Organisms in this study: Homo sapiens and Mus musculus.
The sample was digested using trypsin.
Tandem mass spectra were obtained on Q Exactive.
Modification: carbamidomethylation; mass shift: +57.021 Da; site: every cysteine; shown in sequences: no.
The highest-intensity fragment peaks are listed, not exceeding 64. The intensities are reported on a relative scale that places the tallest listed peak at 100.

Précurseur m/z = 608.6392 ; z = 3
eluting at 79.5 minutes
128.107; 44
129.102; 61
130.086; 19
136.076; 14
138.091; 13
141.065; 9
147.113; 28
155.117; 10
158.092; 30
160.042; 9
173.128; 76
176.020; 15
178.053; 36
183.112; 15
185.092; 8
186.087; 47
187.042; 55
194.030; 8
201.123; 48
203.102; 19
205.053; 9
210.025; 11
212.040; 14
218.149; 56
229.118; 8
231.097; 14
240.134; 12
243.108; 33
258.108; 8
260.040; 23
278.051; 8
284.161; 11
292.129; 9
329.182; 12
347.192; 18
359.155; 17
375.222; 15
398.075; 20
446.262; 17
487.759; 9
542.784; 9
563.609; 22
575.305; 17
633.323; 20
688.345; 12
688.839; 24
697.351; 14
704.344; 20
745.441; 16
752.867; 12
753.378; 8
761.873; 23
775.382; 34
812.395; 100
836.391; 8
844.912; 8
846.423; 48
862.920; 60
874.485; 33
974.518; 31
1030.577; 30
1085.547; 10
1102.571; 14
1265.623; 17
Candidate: VTTEQYQKAAEEVEAK
How sure: 99%
PTMs: none
Chemical formula: C78H126N20O30
Theoretical neutral mass: 1822.8949 Da
Mass error: +0.5 ppm
Share of listed intensity explained: 63%
Backbone bonds with an ion: 15 of 15
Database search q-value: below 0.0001
Source protein: MICOS complex subunit MIC19 (CHCHD3, Q9NX63)
Residues: 158-173
Stretches of unproven order: none
Peak annotations:
128.107; 44 ?
129.102; 61 y1-H2O
130.086; 19 y1-NH3
136.076; 14 Y immonium
138.091; 13 ?
141.065; 9 ?
147.113; 28 y1
155.117; 10 ?
158.092; 30 ?
160.042; 9 ?
173.128; 76 a2
176.020; 15 ?
178.053; 36 ?
183.112; 15 b2-H2O
185.092; 8 TT-H2O internal
186.087; 47 ?
187.042; 55 ?
194.030; 8 ?
201.123; 48 b2
203.102; 19 TT internal
205.053; 9 ?
210.025; 11 ?
212.040; 14 ?
218.149; 56 y2
229.118; 8 EV internal
231.097; 14 TE internal
240.134; 12 ?
243.108; 33 ?
258.108; 8 EQ internal
260.040; 23 ?
278.051; 8 ?
284.161; 11 b3-H2O
292.129; 9 QY internal
329.182; 12 y3-H2O
347.192; 18 y3
359.155; 17 TEQ internal
375.222; 15 ?
398.075; 20 ?
446.262; 17 y4
487.759; 9 y9^2
542.784; 9 y10-H2O^2
563.609; 22 ?
575.305; 17 y5
633.323; 20 y11^2
688.345; 12 y12-H2O^2
688.839; 24 y12-NH3^2
697.351; 14 y12^2
704.344; 20 y6
745.441; 16 ?
752.867; 12 y13-H2O^2
753.378; 8 ?
761.873; 23 y13^2
775.382; 34 y7
812.395; 100 y14^2
836.391; 8 ?
844.912; 8 ?
846.423; 48 y8
862.920; 60 y15^2
874.485; 33 ?
974.518; 31 y9
1030.577; 30 ?
1085.547; 10 y10-NH3
1102.571; 14 y10
1265.623; 17 y11